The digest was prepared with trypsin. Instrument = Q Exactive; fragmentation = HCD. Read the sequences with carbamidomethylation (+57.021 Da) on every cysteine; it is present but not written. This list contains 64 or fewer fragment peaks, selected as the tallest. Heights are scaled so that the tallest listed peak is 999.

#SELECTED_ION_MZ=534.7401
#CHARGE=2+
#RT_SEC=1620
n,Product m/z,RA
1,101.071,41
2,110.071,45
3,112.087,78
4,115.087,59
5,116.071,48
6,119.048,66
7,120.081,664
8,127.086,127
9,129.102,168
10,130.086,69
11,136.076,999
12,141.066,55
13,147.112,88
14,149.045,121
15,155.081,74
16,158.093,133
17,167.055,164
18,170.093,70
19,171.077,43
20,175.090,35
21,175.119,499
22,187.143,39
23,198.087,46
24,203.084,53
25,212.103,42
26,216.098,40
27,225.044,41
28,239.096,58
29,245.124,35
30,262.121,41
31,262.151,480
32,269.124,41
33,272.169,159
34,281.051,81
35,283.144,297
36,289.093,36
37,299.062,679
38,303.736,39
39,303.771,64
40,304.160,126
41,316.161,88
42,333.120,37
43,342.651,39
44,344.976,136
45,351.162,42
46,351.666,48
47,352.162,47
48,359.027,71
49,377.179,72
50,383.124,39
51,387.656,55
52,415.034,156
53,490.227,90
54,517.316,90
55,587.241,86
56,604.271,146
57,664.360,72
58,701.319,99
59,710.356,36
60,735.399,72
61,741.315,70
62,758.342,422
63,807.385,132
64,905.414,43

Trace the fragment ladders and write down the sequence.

The 2+ precursor at m/z 534.7401 corresponds to a neutral mass of 1067.466 Da.

Reading the y ions from the C-terminus, with water plus a proton (19.018) as the start:
y1 175.119: +156.101 = R
y2 304.160: +129.041 = E
y? 490.227: +186.067 = a gap that fits W, or A + D, or E + G (order open)
y? 604.271: +114.044 = N
y? 701.319: +97.048 = P
y? 758.342: +57.023 = G
y? 905.414: +147.072 = F
What is left from the last y ion to MH+: 163.06 = Y

From these steps alone: YFGPN<gap 186.067>ER.

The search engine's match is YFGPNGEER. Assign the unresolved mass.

The gap of 186.067 is GE, calculated 186.064.
The whole peptide comes to 1067.467 Da, against 1067.466 measured.

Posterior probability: 0.99
Annotated peaks: 112.087 imm. R-NH3, 120.081 imm. F, 127.086 internal GP-CO, 136.076 imm. Y, 155.081 internal GP, 158.093 y1-NH3, 175.119 y1, 212.103 internal PN, 269.124 internal GPN, 283.144 a2, 304.160 y2, 342.651 y6-NH3++, 351.162 y6++, 490.227 y4, 587.241 y5-NH3, 604.271 y5, 701.319 y6, 741.315 y7-NH3, 758.342 y7, 905.414 y8